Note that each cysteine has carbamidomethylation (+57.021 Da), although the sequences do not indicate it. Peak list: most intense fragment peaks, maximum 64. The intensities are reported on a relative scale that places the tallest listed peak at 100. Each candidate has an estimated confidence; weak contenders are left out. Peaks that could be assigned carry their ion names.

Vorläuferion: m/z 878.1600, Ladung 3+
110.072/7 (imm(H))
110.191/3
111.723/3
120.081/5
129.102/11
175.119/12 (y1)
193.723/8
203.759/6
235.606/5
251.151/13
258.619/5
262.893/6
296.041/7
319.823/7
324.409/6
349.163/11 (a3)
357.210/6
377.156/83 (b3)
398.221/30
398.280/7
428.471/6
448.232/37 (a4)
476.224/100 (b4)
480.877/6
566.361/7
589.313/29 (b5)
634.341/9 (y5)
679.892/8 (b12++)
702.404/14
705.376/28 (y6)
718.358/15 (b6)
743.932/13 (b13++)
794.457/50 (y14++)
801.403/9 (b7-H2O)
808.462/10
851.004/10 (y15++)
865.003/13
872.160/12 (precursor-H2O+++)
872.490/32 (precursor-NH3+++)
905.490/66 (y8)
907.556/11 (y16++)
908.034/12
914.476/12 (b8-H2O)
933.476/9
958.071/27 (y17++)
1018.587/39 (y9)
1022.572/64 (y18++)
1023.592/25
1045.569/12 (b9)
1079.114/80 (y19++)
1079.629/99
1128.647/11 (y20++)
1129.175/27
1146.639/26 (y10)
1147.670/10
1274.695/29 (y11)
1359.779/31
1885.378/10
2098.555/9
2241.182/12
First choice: [Gln->pyro-Glu]-QQHVIETLIGKKQQISLATQMVR (confidence 99%)
Mods: cyclisation to pyroglutamate on the N-terminus; Formula: C115H198N34O34S; Calculated mass: 2631.4530 Da; Explained intensity: 66%; Bonds covered: 14 of 22; Protein match: T-complex protein 1 subunit epsilon (CCT5, P48643); Species: Homo sapiens; Neutral mass: 2631.458 Da

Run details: Organism of origin: Homo sapiens. Protein digestion was performed with trypsin. Fragmented by HCD.